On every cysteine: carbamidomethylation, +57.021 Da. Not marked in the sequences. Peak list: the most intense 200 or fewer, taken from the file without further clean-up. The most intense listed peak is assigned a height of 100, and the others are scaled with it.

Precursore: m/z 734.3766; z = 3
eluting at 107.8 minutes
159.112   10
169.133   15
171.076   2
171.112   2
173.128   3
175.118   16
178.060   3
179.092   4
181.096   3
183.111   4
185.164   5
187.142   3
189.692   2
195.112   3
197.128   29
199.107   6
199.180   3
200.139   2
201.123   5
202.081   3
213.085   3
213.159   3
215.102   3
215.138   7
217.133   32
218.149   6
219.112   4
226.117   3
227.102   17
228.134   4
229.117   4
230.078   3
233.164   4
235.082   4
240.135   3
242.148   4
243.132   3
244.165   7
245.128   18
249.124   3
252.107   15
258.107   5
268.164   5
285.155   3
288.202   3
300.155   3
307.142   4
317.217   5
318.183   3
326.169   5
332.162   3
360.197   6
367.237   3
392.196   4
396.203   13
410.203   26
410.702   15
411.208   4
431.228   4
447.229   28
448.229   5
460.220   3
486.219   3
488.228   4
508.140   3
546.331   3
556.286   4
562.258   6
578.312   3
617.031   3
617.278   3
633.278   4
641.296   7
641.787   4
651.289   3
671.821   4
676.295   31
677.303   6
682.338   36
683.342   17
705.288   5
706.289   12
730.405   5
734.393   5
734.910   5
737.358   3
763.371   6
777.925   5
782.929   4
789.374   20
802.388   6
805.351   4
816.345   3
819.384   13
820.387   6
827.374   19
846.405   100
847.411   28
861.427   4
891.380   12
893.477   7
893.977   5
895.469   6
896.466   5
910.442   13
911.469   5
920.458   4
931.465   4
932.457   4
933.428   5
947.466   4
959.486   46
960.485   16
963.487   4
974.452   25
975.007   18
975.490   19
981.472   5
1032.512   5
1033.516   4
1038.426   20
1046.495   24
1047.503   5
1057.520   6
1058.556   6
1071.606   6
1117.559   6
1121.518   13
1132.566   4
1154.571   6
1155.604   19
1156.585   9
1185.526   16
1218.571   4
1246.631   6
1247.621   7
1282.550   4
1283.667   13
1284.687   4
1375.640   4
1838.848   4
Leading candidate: IMDQAM[+15.9949]LVGAPVIGLNDSGGAR
P(correct): 95%
Mods: oxidation on M6; Elemental formula: C92H157N27O31S2; Calculated monoisotopic mass: 2200.0980 Da; Precursor error: +4.5 ppm; Intensity explained: 38%; Residues whose order the peaks leave open: I1-M2, D3-M6, L7-V8, G9-A10, G19-A21
Ion assignments: y1 175.118; int(SGG) 202.081; a2 217.133; int(GAP) 226.117; int(VGA) 228.134; b2 245.128; int(APV) 268.164; int(GLN) 285.155; a3 332.162; y4 360.197; int(AM[+15.9949]LV) 431.228; y5 447.229; y5 M+1 448.229; int(QAM[+15.9949]L) 460.220; y6 562.258; y12^2 578.312; y7 676.295; y7 M+1 677.303; b6 706.289; y8 789.374; y9 846.405; y9 M+1 847.411; y10 959.486; y10 M+1 960.485; b10 1046.495; b10 M+1 1047.503; y11 1058.556; y12 1155.604; y14 1283.667

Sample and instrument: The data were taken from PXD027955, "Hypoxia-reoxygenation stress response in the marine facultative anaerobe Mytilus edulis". Species of origin: Mytilus edulis. Experimental condition: material: digestive gland mitochondria; extract: phosphoprotein enrichment; treatment: hypoxia-reoxygenation (10 min anoxia, 15 min reoxygenation). Protease for the digest: trypsin. The instrument used was Q Exactive.